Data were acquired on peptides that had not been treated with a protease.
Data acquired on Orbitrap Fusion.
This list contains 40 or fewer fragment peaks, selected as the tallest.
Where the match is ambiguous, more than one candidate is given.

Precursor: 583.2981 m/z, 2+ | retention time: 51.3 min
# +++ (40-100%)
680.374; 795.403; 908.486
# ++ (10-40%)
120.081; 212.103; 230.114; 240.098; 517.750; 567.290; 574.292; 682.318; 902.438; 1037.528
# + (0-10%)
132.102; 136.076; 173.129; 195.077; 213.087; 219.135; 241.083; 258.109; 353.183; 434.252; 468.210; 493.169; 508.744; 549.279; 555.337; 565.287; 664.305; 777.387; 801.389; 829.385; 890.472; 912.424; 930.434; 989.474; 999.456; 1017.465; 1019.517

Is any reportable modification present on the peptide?
Negative.

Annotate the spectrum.
Imm-F 120.081
y1+ 132.102
y2+ 219.135
a2+ 230.114
b2-H2O+ 240.098
b2-NH3+ 241.083
b2+ 258.109
b3-H2O+ 353.183
b4-H2O+ 468.210
b9-H2O++ 508.744
b9++ 517.750
precursor-H2O++ 574.292
y6+ 680.374
b6-NH3+ 682.318
y7-H2O+ 777.387
y7+ 795.403
b7-NH3+ 829.385
y8-H2O+ 890.472
y8+ 908.486
b8-NH3+ 930.434
b9-NH3+ 1017.465
y9-H2O+ 1019.517
y9+ 1037.528

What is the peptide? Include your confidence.
* QEIDGRFTSI (99%)